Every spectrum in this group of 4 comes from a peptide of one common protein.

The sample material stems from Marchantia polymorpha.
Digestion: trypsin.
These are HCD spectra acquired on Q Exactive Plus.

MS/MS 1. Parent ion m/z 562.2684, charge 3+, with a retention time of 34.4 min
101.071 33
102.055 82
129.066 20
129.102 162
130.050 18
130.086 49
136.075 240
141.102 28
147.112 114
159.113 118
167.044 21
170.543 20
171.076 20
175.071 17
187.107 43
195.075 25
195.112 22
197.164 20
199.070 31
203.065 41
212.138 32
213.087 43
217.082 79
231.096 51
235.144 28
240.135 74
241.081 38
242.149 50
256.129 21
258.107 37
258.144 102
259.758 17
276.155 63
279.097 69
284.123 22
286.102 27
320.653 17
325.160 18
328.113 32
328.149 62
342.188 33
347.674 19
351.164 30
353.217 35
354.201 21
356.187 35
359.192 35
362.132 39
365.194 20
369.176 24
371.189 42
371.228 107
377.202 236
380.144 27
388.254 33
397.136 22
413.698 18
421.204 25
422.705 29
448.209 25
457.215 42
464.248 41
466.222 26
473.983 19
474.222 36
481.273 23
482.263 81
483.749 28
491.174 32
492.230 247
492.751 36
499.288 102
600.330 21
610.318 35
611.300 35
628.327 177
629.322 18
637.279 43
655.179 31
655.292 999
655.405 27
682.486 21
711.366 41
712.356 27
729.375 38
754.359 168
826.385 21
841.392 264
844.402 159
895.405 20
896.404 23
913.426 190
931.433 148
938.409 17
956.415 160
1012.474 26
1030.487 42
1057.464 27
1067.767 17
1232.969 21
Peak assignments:
147.112: y(1)
276.155: y(2)
377.202: y(3)
492.230: y(4)
655.292: y(5)
328.149: y(5)^2
754.359: y(6)
841.392: y(7)
956.415: y(8)
1057.464: y(9)
258.144: b(2)
371.228: b(3)
499.288: b(4)
628.327: b(5)
729.375: b(6)
365.194: b(6)^2
844.402: b(7)
422.705: b(7)^2
931.433: b(8)
466.222: b(8)^2
129.102: y(1)-18
130.086: y(1)-17
359.192: y(3)-18
474.222: y(4)-18
637.279: y(5)-18
938.409: y(8)-18
240.135: b(2)-18
353.217: b(3)-18
354.201: b(3)-17
481.273: b(4)-18
482.263: b(4)-17
610.318: b(5)-18
611.300: b(5)-17
711.366: b(6)-18
356.187: b(6)-18^2
826.385: b(7)-18
413.698: b(7)-18^2
913.426: b(8)-18
457.215: b(8)-18^2
600.330: a(5)
159.113: int SV-28
175.071: int DS-28
187.107: int SV
199.070: int TD-18
203.065: int DS
213.087: int ET-18
217.082: int TD
231.096: int ET
242.149: int LQ
258.107: int QE
279.097: int YD
362.132: int YDT-18
371.189: int ELQ
380.144: int YDT
101.071: imm. Q
102.055: imm. E
136.075: imm. Y
Hits:
- KELQETDSVYDTEK (near certain, 99%)

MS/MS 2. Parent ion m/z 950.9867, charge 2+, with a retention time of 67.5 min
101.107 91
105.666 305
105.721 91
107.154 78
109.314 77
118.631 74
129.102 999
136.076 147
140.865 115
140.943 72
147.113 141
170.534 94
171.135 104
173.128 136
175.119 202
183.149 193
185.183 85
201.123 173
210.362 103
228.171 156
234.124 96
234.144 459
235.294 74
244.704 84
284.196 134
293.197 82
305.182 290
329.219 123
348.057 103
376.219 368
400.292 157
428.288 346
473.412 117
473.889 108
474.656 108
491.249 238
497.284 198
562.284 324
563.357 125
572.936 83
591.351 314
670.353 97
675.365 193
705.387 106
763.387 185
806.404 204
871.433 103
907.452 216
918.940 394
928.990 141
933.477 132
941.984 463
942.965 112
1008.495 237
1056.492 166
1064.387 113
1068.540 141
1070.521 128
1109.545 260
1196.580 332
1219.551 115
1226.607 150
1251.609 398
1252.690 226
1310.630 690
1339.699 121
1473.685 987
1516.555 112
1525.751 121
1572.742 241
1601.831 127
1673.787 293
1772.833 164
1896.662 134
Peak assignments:
147.113: y(1)
234.144: y(2)
305.182: y(3)
376.219: y(4)
491.249: y(5)
562.284: y(6)
675.365: y(7)
806.404: y(8)
907.452: y(9)
1008.495: y(10)
1109.545: y(11)
1196.580: y(12)
1310.630: y(13)
1473.685: y(14)
1572.742: y(15)
1673.787: y(16)
228.171: b(2)
329.219: b(3)
428.288: b(4)
591.351: b(5)
705.387: b(6)
1226.607: b(11)
1339.699: b(12)
670.353: b(12)^2
1525.751: b(14)
763.387: b(14)^2
129.102: y(1)-18
101.107: a(1)
400.292: a(4)
563.357: a(5)
941.984: prec-18^2
173.128: int VT-28
201.123: int VT
136.076: imm. Y
Hits:
- KVTVYNSTTTMIADAASK (near certain, 99%)

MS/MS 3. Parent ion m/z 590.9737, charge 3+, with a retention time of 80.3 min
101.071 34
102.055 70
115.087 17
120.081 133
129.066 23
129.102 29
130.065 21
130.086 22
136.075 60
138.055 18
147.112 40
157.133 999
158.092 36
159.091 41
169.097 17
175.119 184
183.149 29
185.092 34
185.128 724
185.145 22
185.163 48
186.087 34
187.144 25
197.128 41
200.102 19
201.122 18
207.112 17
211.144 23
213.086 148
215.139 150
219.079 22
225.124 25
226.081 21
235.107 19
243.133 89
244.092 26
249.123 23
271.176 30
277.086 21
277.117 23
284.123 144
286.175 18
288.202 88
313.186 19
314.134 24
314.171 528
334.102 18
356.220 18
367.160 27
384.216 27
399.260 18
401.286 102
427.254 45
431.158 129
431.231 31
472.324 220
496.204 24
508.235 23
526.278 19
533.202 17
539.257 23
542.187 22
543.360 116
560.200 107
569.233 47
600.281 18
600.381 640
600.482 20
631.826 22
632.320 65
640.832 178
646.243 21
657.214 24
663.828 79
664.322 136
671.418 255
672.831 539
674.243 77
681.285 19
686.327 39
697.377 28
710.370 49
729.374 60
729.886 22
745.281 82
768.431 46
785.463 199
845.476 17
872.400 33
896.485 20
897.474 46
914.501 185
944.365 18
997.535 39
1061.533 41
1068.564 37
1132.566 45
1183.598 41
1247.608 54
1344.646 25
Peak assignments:
175.119: y(1)
288.202: y(2)
401.286: y(3)
472.324: y(4)
543.360: y(5)
600.381: y(6)
671.418: y(7)
785.463: y(8)
914.501: y(9)
1061.533: y(10)
1132.566: y(11)
1247.608: y(12)
1344.646: y(13)
672.831: y(13)^2
729.374: y(14)^2
185.128: b(2)
314.171: b(3)
427.254: b(4)
710.370: b(7)
158.092: y(1)-17
271.176: y(2)-17
768.431: y(8)-17
896.485: y(9)-18
897.474: y(9)-17
997.535: y(10)-64
1183.598: y(12)-64
640.832: y(13)-64^2
663.828: y(13)-18^2
664.322: y(13)-17^2
697.377: y(14)-64^2
157.133: a(2)
286.175: a(3)
399.260: a(4)
101.071: int AG-28
129.066: int AG
183.149: int LP-28
185.092: int PD-28
186.087: int NA
200.102: int AGA
211.144: int LP
213.086: int PD
215.139: int IE-28
219.079: int AM(ox)
225.124: int IE-18
226.081: int EN-18
243.133: int IE
244.092: int EN
277.086: int M(ox)E
284.123: int PDA
313.186: int GAAL
356.220: int IEL
431.158: int PDAM(ox)
560.200: int PDAM(ox)E
674.243: int PDAM(ox)EN
102.055: imm. E
Hits:
- AIELPDAM(ox)ENAGAALIR (near certain, 99%)

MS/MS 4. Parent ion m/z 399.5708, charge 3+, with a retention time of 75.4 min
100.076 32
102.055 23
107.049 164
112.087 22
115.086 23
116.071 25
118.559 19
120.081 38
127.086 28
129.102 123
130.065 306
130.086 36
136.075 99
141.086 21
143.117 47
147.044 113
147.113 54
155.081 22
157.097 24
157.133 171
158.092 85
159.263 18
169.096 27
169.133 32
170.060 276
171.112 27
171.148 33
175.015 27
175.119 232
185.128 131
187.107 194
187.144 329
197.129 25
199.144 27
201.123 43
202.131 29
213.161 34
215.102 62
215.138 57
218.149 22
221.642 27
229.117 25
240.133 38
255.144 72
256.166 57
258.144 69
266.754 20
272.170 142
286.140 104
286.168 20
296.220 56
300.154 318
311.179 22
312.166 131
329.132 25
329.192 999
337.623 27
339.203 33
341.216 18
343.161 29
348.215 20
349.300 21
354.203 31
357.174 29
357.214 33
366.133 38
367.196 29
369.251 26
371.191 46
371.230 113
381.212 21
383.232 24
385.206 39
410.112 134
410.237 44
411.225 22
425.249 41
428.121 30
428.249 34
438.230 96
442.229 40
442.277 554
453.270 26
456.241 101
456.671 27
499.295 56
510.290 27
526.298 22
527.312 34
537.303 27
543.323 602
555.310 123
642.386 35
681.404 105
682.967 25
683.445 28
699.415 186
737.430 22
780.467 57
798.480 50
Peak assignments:
175.119: y(1)
272.170: y(2)
329.192: y(3)
442.277: y(4)
221.642: y(4)^2
543.323: y(5)
642.386: y(6)
699.415: y(7)
798.480: y(8)
185.128: b(2)
300.154: b(3)
555.310: b(6)
158.092: y(1)-17
255.144: y(2)-17
311.179: y(3)-18
312.166: y(3)-17
425.249: y(4)-17
526.298: y(5)-17
681.404: y(7)-18
780.467: y(8)-18
381.212: b(4)-18
537.303: b(6)-18
157.133: a(2)
127.086: int GP-28
129.102: int VG-28
143.117: int LG-28
155.081: int GP
157.097: int VG
171.112: int LG
171.148: int VV-28
187.107: int DV-28
187.144: int TL-28
197.129: int TL-18
199.144: int VV
201.123: int VT
215.102: int DV
215.138: int TL
240.133: int GVT-18
256.166: int VVG
258.144: int GVT
286.140: int ADV
357.214: int VGVT
371.191: int DVVG
371.230: int GVTL
385.206: int ADVV
112.087: imm. R-17
Hits:
- LADVVGVTLGPR (near certain, 99%)

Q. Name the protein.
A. RuBisCO large subunit-binding protein subunit alpha, chloroplastic (AXG93_509s1240, A0A176WBB0).

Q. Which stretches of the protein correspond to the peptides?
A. LADVVGVTLGPR (87-98), AIELPDAMENAGAALIR (122-138), KVTVYNSTTTMIADAASK (385-402), KELQETDSVYDTEK (414-427).

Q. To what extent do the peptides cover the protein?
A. Residues covered: 61; residues in the protein: 605; coverage: 10%.